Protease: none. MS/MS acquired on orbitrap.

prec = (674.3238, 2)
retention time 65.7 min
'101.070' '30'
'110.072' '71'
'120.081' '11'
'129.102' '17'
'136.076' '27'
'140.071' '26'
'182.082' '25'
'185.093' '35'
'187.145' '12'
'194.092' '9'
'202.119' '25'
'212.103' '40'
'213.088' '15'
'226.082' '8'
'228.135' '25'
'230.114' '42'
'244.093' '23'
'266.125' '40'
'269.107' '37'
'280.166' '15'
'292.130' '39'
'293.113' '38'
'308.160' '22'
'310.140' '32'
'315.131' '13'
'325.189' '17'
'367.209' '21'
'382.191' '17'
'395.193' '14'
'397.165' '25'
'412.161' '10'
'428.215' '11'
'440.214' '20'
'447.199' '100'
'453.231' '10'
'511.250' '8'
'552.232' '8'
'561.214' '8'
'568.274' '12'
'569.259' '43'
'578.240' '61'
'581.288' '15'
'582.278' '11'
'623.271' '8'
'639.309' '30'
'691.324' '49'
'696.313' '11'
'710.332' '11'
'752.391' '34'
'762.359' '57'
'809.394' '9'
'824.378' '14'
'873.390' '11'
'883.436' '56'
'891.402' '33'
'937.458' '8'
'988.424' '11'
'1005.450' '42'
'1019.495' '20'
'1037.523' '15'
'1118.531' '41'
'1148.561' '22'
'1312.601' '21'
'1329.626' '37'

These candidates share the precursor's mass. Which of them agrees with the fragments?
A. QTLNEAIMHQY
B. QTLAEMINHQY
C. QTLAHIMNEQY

The answer is QTLNEAIMHQY, option A.

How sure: very high, 99%
Peak assignments: 182.08 y1 | 310.14 y2 | 447.20 y3 | 578.24 y4 | 691.32 y5 | 762.36 y6 | 891.40 y7 | 1005.45 y8 | 1118.53 y9 | 230.11 b2 | 292.13 y2-18 | 293.11 y2-17 | 561.21 y4-17 | 873.39 y7-18 | 988.42 y8-17 | 212.10 b2-18 | 213.09 b2-17 | 325.19 b3-18 | 440.21 b4-17 | 568.27 b5-18 | 569.26 b5-17 | 639.31 b6-18 | 752.39 b7-18 | 883.44 b8-18 | 1148.56 b10-18 | 101.07 a1 | 202.12 a2 | 226.08 internal NE-18 | 228.14 internal LN | 244.09 internal NE | 266.13 internal HQ | 269.11 internal MH | 315.13 internal NEA | 382.19 internal IMH | 397.17 internal MHQ | 428.22 internal LNEA | 453.23 internal AIMH | 110.07 imm(H) | 136.08 imm(Y)